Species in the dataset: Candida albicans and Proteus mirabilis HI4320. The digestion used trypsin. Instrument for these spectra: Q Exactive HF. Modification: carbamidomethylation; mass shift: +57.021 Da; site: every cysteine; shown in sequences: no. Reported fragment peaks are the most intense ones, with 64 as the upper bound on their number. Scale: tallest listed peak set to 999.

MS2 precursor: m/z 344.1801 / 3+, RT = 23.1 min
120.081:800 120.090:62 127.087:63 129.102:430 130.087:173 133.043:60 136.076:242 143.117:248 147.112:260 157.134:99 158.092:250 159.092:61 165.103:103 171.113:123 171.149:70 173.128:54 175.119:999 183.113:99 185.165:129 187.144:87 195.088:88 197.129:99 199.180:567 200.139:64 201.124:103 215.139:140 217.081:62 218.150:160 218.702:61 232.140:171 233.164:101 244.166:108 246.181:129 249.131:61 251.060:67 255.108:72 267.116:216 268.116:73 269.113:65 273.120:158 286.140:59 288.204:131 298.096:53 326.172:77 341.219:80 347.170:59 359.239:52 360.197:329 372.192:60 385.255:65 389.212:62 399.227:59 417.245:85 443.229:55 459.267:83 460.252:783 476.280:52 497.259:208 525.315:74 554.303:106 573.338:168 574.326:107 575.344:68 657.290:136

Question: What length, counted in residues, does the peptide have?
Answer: Residue count: 9.

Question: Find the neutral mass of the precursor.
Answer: First m/z − 1.00728, then × 3: 1029.518 Da.

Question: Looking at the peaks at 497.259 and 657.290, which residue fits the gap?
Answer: Gap of 160.031 observed, consistent with residue mass 160.031 for cysteine (C) with carbamidomethylation.

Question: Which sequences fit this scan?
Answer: {"ILFCHGGAR": 0.99}

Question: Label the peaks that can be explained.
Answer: y1 at 175.119; y4 at 360.197; y5 at 497.259; y5(2+) at 249.131; y6 at 657.290; y1-NH3 at 158.092; a2 at 199.180; imm(F) at 120.081; imm(C(cam)) at 133.043

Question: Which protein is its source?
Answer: Phosphoserine aminotransferase (serC, B4ET24, Proteus mirabilis), residues 69 to 77.

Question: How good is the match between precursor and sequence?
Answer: Calculated m/z: 344.1799; error: +0.6 ppm.

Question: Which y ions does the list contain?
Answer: y1, y4, y5 and y6.

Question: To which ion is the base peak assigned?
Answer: Peak m/z 175.119 -> y1: the last residue (R), charge 1+.